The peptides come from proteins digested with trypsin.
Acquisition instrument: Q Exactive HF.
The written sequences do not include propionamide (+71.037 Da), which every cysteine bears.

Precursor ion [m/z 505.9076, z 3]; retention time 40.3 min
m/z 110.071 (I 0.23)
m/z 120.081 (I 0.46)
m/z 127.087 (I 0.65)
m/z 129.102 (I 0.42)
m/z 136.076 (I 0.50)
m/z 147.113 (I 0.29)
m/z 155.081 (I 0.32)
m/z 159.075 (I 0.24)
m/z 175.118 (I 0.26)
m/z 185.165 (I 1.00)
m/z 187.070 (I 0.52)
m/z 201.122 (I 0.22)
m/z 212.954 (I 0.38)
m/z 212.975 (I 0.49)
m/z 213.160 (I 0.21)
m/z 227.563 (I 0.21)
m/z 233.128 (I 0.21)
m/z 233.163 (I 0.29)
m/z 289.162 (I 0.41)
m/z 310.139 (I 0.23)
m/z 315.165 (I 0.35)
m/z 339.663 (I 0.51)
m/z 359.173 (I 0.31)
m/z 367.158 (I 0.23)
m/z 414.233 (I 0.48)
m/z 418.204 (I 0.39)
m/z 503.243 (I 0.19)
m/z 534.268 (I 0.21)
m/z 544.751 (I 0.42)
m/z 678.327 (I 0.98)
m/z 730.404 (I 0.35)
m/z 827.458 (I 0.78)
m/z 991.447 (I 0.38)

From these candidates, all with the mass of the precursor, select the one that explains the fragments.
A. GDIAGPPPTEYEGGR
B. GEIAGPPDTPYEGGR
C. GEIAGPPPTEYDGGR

Answer: B

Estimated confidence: confident
Interpreted peaks: 175.118 y1 | 289.162 y3 | 418.204 y4 | 678.327 y6 | 339.663 y6²⁺ | 991.447 y9 | 544.751 y10²⁺ | 187.070 b2 | 159.075 a2 | 310.139 PPD internal | 367.158 GPPD internal | 136.076 imm. Y